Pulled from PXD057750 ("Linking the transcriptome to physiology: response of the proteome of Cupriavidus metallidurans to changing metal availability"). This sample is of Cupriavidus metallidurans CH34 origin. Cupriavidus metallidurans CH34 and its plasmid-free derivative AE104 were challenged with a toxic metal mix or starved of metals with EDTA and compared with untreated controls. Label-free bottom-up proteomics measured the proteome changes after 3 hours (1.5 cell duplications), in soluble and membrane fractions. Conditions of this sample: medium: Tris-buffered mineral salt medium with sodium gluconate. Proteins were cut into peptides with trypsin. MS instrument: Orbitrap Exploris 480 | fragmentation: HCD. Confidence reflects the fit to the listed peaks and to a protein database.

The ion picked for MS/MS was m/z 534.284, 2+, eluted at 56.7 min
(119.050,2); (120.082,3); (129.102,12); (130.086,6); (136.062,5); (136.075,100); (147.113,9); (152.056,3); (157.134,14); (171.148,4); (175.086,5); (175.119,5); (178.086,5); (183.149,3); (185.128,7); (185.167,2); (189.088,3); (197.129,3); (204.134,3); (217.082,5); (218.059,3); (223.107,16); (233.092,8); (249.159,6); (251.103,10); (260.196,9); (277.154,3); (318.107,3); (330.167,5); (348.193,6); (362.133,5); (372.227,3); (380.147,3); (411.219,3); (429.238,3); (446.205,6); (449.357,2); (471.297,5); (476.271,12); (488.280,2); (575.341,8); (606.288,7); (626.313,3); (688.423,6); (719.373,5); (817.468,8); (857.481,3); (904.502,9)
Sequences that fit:
* YSELVSEIK	firm
Calculated mass: 1066.5546 Da | Explained intensity: 65% | From protein: Thiol peroxidase (tpx, Q1LIT6) | Position in protein: 145-153 | Species: Cupriavidus metallidurans | Precursor neutral mass: 1066.553 Da | Order taken from the database: S6-E7
Peak labels:
  136.075 immonium Y
  223.107 a2
  129.102 y1-18
  476.271 y4
  251.103 b2
  147.113 y1
  904.502 y8
  260.196 y2
  575.341 y5
  233.092 b2-18
  817.468 y7
  688.423 y6
  130.086 y1-17
  217.082 internal-SE
  330.167 internal-SEL
  362.133 b3-18
  189.088 internal-SE-28
  380.147 b3
  429.238 internal-SELV